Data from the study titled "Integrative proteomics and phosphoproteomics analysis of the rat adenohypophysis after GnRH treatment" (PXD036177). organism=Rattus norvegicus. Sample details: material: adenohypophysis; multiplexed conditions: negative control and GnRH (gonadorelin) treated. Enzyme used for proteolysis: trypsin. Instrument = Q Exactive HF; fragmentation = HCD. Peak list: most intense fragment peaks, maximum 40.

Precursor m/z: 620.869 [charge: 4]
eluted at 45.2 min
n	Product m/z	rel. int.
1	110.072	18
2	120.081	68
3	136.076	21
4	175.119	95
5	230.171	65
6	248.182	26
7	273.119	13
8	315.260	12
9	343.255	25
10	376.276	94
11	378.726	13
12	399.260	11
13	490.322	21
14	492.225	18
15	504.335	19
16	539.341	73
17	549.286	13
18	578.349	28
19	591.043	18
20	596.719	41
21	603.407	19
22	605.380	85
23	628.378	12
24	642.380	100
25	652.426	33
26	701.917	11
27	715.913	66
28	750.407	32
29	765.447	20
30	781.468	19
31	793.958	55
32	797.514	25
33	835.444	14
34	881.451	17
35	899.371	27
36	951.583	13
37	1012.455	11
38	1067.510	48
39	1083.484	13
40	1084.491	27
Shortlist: {"[+229.1629]-K[+229.1629]GQTPGGAQFVGLELYK[+229.1629]": "99%"}
Mods: a TMT 6/10/11-plex tag on the N-terminus, a TMT 6/10/11-plex tag on K1 and a TMT 6/10/11-plex tag on K17
Formula: C106[13C]12H189N24[15N]3O30
Share of listed intensity explained: 48%
Bonds covered: 9 of 16
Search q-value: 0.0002
From protein: Cullin-1 (Cul1, A0A8I5Y0H0)
Location: 74-90
Annotation: 120.081 (imm F), 136.076 (imm Y), 230.171 (tag ion), 376.276 (y1), 539.341 (y2), 578.349 (b8++), 642.380 (b9++), 652.426 (y3), 715.913 (b10++), 765.447 (b11++), 781.468 (y4), 793.958 (b12++)
Another precursor seems to contribute: [+229.1629]-LFMEMADR/2 at m/z 621.32, with 175.119 (y1), 490.322 (b2), 492.225 (y4), 750.407 (b4), 881.451 (b5), 899.371 (y7), 1067.510 (b7)